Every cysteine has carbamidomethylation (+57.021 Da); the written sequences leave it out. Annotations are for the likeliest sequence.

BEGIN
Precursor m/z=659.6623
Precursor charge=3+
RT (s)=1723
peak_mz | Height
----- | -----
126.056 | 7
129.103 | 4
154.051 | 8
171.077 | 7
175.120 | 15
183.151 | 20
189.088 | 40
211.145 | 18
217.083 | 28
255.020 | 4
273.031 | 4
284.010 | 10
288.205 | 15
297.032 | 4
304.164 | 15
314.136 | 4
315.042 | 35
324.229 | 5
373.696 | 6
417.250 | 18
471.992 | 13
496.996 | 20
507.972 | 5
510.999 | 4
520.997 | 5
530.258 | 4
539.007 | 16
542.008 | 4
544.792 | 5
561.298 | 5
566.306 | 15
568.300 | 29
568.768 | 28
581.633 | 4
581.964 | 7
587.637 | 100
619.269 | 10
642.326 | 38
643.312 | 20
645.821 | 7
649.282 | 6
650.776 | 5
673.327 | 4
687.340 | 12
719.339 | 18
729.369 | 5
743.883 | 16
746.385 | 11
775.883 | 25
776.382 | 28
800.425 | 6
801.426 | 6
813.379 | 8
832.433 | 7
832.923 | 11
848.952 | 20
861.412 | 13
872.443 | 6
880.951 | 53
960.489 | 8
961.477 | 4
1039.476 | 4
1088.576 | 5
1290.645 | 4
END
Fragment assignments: 587.637 y15+++ | 880.951 y15++ | 189.088 a2+ | 776.382 y13++ isotope | 217.083 b2+ | 775.883 y13++ | 643.312 b12-NH3++ | 848.952 y15-CH4SO++ | 719.339 y12++ | 743.883 y13-CH4SO++ | 304.164 y2+ | 175.120 y1+ | 861.412 y7+ | 687.340 b6+ | 746.385 y6+ | 960.489 y8+ | 645.821 y11++ | 832.433 y14++ | 373.696 y6++ | 872.443 y15-NH3++ | 800.425 y14-CH4SO++ | 544.792 y9++ | 324.229 internal PLL | 561.298 y4+ | 1088.576 y9+ | 673.327 internal PLLM[Oxidation]SD | 1290.645 y11+ | 314.136 b3+
Candidates, best first:
  SEPLLM[Oxidation]SDKVDANKEER | 99%
Modifications: oxidation on M6 | Molecular formula: C81H137N23O32S | Mass error: +6.6 ppm | Matched intensity: 54% | From protein: Protocadherin gamma-A5 (PCDHGA5, Q9Y5G8) | Taxon: Homo sapiens | Order taken from the database: S1-E2, S7-D8, A12-N13, K14-E15

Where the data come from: The sample was sourced from Homo sapiens. The proteins had been digested by trypsin. The peptide ions were fragmented by HCD.